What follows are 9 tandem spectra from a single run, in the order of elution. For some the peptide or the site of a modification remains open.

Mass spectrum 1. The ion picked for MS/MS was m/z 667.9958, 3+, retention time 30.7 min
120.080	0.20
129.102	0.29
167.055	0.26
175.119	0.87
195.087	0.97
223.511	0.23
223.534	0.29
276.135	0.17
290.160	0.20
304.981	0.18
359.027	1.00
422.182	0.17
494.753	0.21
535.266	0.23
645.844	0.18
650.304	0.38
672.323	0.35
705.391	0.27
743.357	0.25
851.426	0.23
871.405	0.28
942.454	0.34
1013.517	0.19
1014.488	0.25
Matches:
1. HGLQGASLSHAAQAHLSC[+57.0215]R with an M+1 precursor, 99%
PTMs: carbamidomethylation on C18 | Calculated monoisotopic mass: 1999.9759 Da | Bonds covered: 10 of 18 | Protein: Transcription factor Gibbin (Ahdc1, Q6PAL7)
Marked peaks: 175.119 is y1; 422.182 is y3; 535.266 is y4; 672.323 is y5; 743.357 is y6; 871.405 is y7; 942.454 is y8; 195.087 is b2; 851.426 is b9; 494.753 is b10 2+; 290.160 is b3-H2O

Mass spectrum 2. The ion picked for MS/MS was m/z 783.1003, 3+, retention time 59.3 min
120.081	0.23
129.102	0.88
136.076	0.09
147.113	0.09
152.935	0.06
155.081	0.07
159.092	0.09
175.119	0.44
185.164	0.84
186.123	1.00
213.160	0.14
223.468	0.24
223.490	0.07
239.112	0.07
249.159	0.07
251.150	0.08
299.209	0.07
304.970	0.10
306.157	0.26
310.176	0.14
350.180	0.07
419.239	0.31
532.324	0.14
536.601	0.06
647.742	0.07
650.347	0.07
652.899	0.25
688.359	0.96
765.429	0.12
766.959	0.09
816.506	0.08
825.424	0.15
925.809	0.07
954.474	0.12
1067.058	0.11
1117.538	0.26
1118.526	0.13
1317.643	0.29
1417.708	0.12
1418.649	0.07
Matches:
1. VIGKPAHLIVSLYEHPSISER with an M+2 precursor, 90%
PTMs: none | Calculated monoisotopic mass: 2344.2903 Da | Bonds covered: 8 of 20 | Protein: Kinetochore-associated protein 1 (Kntc1, Q8C3Y4)
Marked peaks: 175.119 is y1; 688.359 is y6; 825.424 is y7; 954.474 is y8; 1117.538 is y9; 1317.643 is y11; 1067.058 is y19 2+; 213.160 is b2; 816.506 is b8; 185.164 is a2; 186.123 is internal-GK; 251.150 is internal-HL; 299.209 is internal-IGK; 306.157 is internal-PAH; 419.239 is internal-PAHL; 532.324 is internal-PAHLI; 136.076 is Imm-Y

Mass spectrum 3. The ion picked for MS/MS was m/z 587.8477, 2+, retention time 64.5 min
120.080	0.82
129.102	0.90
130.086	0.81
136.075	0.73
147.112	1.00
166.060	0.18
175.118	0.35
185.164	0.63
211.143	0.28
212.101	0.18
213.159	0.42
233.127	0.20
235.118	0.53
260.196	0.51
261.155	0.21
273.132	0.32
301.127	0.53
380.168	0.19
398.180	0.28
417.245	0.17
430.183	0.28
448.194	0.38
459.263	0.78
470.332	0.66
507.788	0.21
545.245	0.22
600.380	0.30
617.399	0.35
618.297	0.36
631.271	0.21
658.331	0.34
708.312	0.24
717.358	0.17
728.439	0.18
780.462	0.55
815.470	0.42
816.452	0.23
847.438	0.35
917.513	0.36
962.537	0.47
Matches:
1. VLFSQGLGVVR, 99%
PTMs: none | Calculated monoisotopic mass: 1173.6870 Da | Bonds covered: 5 of 10 | Protein: Glycerol-3-phosphate acyltransferase 2, mitochondrial (Gpat2, Q14DK4) | Termini: one end was not made by the enzyme
Marked peaks: 175.118 is y1; 600.380 is y6; 728.439 is y7; 815.470 is y8; 962.537 is y9; 213.159 is b2; 185.164 is a2; 120.080 is Imm-F

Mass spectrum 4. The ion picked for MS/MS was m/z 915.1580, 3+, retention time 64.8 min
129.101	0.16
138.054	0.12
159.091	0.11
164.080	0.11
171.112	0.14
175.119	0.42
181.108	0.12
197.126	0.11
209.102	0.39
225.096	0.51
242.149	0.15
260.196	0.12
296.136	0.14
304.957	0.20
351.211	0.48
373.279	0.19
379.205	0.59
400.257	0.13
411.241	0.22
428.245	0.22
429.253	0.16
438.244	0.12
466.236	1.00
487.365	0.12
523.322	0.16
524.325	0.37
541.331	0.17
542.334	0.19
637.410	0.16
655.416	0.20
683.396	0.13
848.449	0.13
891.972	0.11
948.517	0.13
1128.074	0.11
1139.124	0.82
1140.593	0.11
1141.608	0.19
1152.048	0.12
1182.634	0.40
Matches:
1. AVAHSPTALISGGTDTHLVIRPLMER with an M+1 precursor, 60%
Marked peaks: 175.119 is y1; 1139.124 is y21 2+; 1182.634 is y22 2+; 171.112 is b2; 242.149 is b3; 379.205 is b4; 466.236 is b5; 848.449 is b9; 209.102 is y3-H2O 2+; 351.211 is a4; 438.244 is a5; 225.096 is internal-HS; 296.136 is internal-AHS

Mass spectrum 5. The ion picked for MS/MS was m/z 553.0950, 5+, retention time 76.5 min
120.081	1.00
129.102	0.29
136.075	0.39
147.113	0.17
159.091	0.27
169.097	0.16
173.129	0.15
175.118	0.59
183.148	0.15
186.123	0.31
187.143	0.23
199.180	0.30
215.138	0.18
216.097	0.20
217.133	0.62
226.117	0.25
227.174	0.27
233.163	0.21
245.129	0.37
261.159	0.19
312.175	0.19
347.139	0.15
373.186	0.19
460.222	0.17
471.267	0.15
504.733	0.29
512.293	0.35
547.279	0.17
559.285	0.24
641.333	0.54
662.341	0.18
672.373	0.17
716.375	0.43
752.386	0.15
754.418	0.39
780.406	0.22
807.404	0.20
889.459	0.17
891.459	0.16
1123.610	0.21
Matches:
1. VSQMLILTPFQGQGHGAQLLETVHR with an M+1 precursor, 90%
PTMs: none | Calculated monoisotopic mass: 2759.4541 Da | Bonds covered: 9 of 24 | Protein: Histone acetyltransferase type B catalytic subunit (Hat1, Q8BY71)
Marked peaks: 175.118 is y1; 312.175 is y2; 512.293 is y4; 641.333 is y5; 754.418 is y6; 1123.610 is y10; 889.459 is y16 2+; 559.285 is b5; 672.373 is b6; 807.404 is y15-NH3 2+; 169.097 is b2-H2O; 347.139 is internal-SQM; 373.186 is internal-QML; 460.222 is internal-SQML; 120.081 is Imm-F

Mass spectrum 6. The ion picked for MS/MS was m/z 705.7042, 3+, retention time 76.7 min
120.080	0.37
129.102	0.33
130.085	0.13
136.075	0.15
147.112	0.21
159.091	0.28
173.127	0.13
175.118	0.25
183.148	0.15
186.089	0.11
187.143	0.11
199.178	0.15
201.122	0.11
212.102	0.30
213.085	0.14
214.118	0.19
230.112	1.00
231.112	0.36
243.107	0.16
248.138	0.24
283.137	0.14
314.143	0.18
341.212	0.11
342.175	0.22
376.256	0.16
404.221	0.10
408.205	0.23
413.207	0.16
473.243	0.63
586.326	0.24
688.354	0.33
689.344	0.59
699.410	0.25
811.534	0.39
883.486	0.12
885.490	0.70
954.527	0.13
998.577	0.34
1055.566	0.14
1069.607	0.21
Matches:
1. QFPNASLMGLTATATNHVLK with an M+1 precursor, 60%
Marked peaks: 147.112 is y1; 883.486 is y8; 954.527 is y9; 1055.566 is y10; 129.102 is y1-H2O; 130.085 is y1-NH3; 248.138 is a2; 120.080 is Imm-F

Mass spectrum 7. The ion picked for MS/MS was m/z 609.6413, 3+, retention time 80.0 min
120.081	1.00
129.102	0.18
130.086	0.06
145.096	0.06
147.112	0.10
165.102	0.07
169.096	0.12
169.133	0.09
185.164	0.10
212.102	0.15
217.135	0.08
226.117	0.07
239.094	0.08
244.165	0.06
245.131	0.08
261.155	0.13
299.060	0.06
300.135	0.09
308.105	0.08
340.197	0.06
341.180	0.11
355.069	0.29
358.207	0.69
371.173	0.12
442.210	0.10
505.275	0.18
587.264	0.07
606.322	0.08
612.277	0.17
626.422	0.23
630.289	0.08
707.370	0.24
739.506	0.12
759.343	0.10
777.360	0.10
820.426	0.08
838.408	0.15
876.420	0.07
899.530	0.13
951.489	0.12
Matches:
1. PAMAATSFVLMTTFPNK, 99%
PTMs: none | Calculated monoisotopic mass: 1825.9107 Da | Bonds covered: 14 of 16 | Protein: NSFL1 cofactor p47 (Nsfl1c, Q9CZ44)
Marked peaks: 147.112 is y1; 261.155 is y2; 358.207 is y3; 505.275 is y4; 606.322 is y5; 707.370 is y6; 838.408 is y7; 951.489 is y8; 169.096 is b2; 300.135 is b3; 371.173 is b4; 442.210 is b5; 630.289 is b7; 777.360 is b8; 876.420 is b9; 129.102 is y1-H2O; 130.086 is y1-NH3; 340.197 is y3-H2O; 341.180 is y3-NH3; 612.277 is b7-H2O; 759.343 is b8-H2O; 212.102 is internal-PN; 217.135 is internal-LM-CO; 245.131 is internal-LM; 120.081 is Imm-F

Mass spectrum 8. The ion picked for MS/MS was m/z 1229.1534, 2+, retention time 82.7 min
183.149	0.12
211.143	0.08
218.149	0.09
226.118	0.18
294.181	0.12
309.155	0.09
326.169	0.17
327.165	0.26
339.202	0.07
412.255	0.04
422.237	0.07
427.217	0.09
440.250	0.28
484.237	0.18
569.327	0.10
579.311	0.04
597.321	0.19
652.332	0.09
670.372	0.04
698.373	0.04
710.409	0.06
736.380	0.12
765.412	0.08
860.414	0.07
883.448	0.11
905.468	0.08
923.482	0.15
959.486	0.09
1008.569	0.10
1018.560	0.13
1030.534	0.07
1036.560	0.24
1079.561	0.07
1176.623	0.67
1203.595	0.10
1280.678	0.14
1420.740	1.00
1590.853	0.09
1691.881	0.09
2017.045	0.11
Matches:
1. LPQTPLDTGIPFPPVFSSSSAVAK with an M+1 precursor, 98%
PTMs: none | Calculated monoisotopic mass: 2455.2999 Da | Bonds covered: 12 of 23 | Protein: Lysine-specific demethylase 3B (Kdm3b, Q6ZPY7)
Marked peaks: 218.149 is y2; 736.380 is y8; 883.448 is y9; 1079.561 is y11; 1176.623 is y12; 1420.740 is y14; 1590.853 is y16; 1691.881 is y17; 2017.045 is y20; 211.143 is b2; 339.202 is b3; 440.250 is b4; 765.412 is b7; 923.482 is b9; 1036.560 is b10; 1280.678 is b12; 422.237 is b4-H2O; 905.468 is b9-H2O; 1018.560 is b10-H2O; 183.149 is a2; 412.255 is a4; 1008.569 is a10; 226.118 is internal-PQ; 294.181 is internal-PPV; 309.155 is internal-PQT-H2O; 326.169 is internal-PLD; 327.165 is internal-PQT; 427.217 is internal-TPLD; 484.237 is internal-PLDTG; 597.321 is internal-PLDTGI

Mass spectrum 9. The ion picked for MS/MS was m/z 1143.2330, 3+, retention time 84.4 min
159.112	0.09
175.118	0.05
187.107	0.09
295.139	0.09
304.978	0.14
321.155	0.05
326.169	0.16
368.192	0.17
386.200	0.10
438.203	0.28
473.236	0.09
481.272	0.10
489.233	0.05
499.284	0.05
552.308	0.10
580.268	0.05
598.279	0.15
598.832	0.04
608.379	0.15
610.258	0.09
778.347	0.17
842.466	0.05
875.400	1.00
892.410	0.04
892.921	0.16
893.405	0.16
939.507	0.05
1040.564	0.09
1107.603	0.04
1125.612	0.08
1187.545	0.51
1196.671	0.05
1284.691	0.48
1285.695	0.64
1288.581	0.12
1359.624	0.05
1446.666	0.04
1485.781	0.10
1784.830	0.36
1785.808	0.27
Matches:
1. SVAGALAQTLAAAAASVSTPGPSSATPSQPPATC[+57.0215]SSR with an M+2 precursor, 90%
PTMs: carbamidomethylation on C34 | Calculated monoisotopic mass: 3424.6893 Da | Bonds covered: 14 of 36 | Protein: TSC22 domain family protein 2 (Tsc22d2, E9Q7M2)
Marked peaks: 175.118 is y1; 610.258 is y5; 778.347 is y7; 875.400 is y8; 438.203 is y8 2+; 1187.545 is y11; 1288.581 is y12; 1359.624 is y13; 1446.666 is y14; 1784.830 is y18; 892.921 is y18 2+; 187.107 is b2; 386.200 is b5; 499.284 is b6; 1125.612 is b13; 1196.671 is b14; 368.192 is b5-H2O; 481.272 is b6-H2O; 552.308 is b7-H2O; 1107.603 is b13-H2O; 159.112 is a2

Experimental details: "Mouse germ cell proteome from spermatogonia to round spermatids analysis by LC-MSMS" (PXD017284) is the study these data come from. Organism: Mus musculus. Experimental condition: material: male germ cells; fraction: fraction 5. Digestion of the proteins employed trypsin. The instrument in this experiment was Q Exactive HF; ions were fragmented by HCD.